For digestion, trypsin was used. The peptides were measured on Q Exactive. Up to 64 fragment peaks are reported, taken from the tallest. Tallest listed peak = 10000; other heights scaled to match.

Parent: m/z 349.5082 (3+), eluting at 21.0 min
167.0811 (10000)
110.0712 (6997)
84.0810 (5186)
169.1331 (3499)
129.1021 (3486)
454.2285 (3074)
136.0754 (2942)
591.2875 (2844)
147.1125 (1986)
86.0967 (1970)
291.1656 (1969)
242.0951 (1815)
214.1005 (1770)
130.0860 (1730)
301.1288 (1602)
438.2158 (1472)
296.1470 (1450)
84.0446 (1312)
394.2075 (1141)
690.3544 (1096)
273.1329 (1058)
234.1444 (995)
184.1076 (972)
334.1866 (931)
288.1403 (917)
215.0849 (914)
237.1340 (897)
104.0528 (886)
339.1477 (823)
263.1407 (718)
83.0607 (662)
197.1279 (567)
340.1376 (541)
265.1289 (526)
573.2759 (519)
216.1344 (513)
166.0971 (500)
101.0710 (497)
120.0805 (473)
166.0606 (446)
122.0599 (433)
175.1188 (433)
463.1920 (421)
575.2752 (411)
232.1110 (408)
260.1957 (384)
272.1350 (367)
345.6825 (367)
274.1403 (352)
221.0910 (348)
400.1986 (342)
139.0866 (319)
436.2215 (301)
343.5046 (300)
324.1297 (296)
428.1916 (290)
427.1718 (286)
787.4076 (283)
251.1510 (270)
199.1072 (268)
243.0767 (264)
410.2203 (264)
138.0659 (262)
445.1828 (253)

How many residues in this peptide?
9 residues in total.

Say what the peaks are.
147.1125 y1 +K
234.1444 y2 +S
291.1656 y3 +G
454.2285 y4 +Y
591.2875 y5 +H
296.1470 y5²⁺
690.3544 y6 +V
345.6825 y6²⁺
787.4076 y7 +P
394.2075 y7²⁺
263.1407 y7³⁺
129.1021 y1-H2O
130.0860 y1-NH3
216.1344 y2-H2O
274.1403 y3-NH3
436.2215 y4-H2O
573.2759 y5-H2O
242.0951 b2-H2O
243.0767 b2-NH3
339.1477 b3-H2O
438.2158 b4-H2O
575.2752 b5-H2O
288.1403 b5-H2O²⁺
101.0710 a1
232.1110 a2
343.5046 precursor-H2O³⁺
169.1331 internal PV-CO
197.1279 internal PV
221.0910 internal YG
237.1340 internal VH
273.1329 internal HY-CO
301.1288 internal HY
334.1866 internal PVH
400.1986 internal VHY
445.1828 internal HYGS
84.0446 immonium Q-NH3
84.0810 immonium K-NH3
104.0528 immonium M
110.0712 immonium H
136.0754 immonium Y

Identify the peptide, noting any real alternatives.
QMPVHYGSK (almost certain)